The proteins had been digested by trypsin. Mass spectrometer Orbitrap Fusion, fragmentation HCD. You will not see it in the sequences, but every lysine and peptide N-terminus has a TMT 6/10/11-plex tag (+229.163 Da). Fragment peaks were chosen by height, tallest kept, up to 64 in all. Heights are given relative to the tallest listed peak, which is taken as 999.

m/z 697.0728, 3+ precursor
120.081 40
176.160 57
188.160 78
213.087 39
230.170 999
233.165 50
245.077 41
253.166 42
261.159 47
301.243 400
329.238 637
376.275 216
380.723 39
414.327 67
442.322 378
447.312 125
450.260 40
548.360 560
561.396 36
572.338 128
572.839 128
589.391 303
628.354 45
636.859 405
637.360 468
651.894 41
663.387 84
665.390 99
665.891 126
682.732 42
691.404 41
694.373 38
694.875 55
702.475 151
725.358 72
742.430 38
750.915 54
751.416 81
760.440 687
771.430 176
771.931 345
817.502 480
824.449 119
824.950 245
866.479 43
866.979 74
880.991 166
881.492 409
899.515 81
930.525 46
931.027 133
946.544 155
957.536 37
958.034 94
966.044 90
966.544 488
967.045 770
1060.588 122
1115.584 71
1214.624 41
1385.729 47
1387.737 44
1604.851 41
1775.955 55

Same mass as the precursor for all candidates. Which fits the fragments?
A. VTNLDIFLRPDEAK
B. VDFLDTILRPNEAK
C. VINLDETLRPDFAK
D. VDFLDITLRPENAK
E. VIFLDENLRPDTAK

Chosen: E (VIFLDENLRPDTAK). b and y ion matches: 4 for A, 5 for B, 6 for C, 5 for D and 22 for E.

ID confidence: near certain
Ions assigned: 120.081 (imm(F)) | 213.087 (int. PD) | 230.170 (whole tag) | 233.165 (int. IF-CO) | 245.077 (int. DE) | 261.159 (int. IF) | 301.243 (a1) | 329.238 (b1) | 376.275 (y1) | 380.723 (y5²⁺) | 414.327 (a2) | 442.322 (b2) | 447.312 (y2) | 450.260 (y6-NH3²⁺) | 548.360 (y3) | 561.396 (a3) | 572.338 (y8²⁺) | 572.839 (y8²⁺ M+1) | 589.391 (b3) | 636.859 (y9²⁺) | 637.360 (y9²⁺ M+1) | 663.387 (y4) | 665.390 (b9²⁺) | 665.891 (b9²⁺ M+1) | 691.404 (precursor-NH3³⁺) | 694.373 (y10²⁺) | 694.875 (y10²⁺ M+1) | 702.475 (b4) | 742.430 (y5-H2O) | 750.915 (y11²⁺) | 751.416 (y11²⁺ M+1) | 760.440 (y5) | 771.430 (b11²⁺) | 817.502 (b5) | 824.449 (y12²⁺) | 880.991 (y13²⁺) | 899.515 (y6-NH3) | 946.544 (b6) | 1060.588 (b7) | 1387.737 (y10)